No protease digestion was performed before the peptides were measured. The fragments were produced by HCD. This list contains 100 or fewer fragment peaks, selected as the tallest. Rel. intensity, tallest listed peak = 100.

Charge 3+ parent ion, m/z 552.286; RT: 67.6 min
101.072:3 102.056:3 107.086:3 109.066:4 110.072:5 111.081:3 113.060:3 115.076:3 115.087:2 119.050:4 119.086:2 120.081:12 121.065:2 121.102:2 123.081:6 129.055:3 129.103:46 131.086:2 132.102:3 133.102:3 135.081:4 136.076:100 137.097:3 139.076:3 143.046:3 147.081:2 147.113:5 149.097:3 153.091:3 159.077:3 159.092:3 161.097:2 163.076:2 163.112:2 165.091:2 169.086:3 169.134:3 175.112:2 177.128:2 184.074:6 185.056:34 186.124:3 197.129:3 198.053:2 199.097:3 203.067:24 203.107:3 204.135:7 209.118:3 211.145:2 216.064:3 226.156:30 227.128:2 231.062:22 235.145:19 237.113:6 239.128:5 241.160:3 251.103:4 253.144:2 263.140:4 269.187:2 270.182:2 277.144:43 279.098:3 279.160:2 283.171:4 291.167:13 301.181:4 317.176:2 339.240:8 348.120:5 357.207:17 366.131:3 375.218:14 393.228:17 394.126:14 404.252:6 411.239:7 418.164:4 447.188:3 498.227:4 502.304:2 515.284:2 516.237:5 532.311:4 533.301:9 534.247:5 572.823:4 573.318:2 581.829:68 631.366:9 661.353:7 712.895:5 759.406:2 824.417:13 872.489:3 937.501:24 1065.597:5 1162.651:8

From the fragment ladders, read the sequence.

With a charge of 3+, the precursor at m/z 552.286 amounts to 1653.836 Da as a neutral molecule.

y series from the C-terminal end, starting value H2O + H+ (19.018):
y1 147.113: +128.095 = K
y2 204.135: +57.022 = G
y3 291.167: +87.032 = S
y4 404.252: +113.085 = L/I
y5 532.311: +128.059 = Q
y6 661.353: +129.042 = E
y7 824.417: +163.064 = Y
y8 937.501: +113.084 = L/I
y9 1065.597: +128.096 = K
y10 1162.651: +97.054 = P
Going from the last y ion to the whole peptide (MH+): 492.19 = a gap, not read here

The b series goes from the N-terminus, and its starting value is a proton (1.007):
b2 231.062: +230.055 = perhaps D + D
b3 394.126: +163.064 = Y

b 394.126 plus y 1162.651 differs from the neutral mass plus two protons by 99.07 = V

Partial sequence: [230.055]YVPKLYEQLSGK. Any L could be I.

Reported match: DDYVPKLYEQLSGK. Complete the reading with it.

DD accounts for the 230.055 gap (calc. 230.054).
The peptide's calculated mass is 1653.825 Da.

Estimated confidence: 99%
Fragment ions:
* 101.07 = Q immonium
* 102.06 = E immonium
* 129.10 = y1-18
* 136.08 = Y immonium
* 147.11 = y1
* 169.13 = int. VP-28
* 186.12 = y2-18
* 197.13 = int. VP
* 203.07 = a2
* 204.14 = y2
* 226.16 = int. PK
* 231.06 = b2
* 235.15 = int. YV-28
* 251.10 = int. DY-28
* 263.14 = int. YV
* 279.10 = int. DY
* 291.17 = y3
* 339.24 = int. PKL
* 366.13 = a3
* 394.13 = b3
* 404.25 = y4
* 502.30 = int. PKLY
* 515.28 = y5-17
* 532.31 = y5
* 533.30 = y9^2+
* 572.82 = y10-18^2+
* 573.32 = y10-17^2+
* 581.83 = y10^2+
* 631.37 = y11^2+
* 661.35 = y6
* 712.90 = y12^2+
* 759.41 = int. PKLYEQ
* 824.42 = y7
* 937.50 = y8
* 1065.60 = y9
* 1162.65 = y10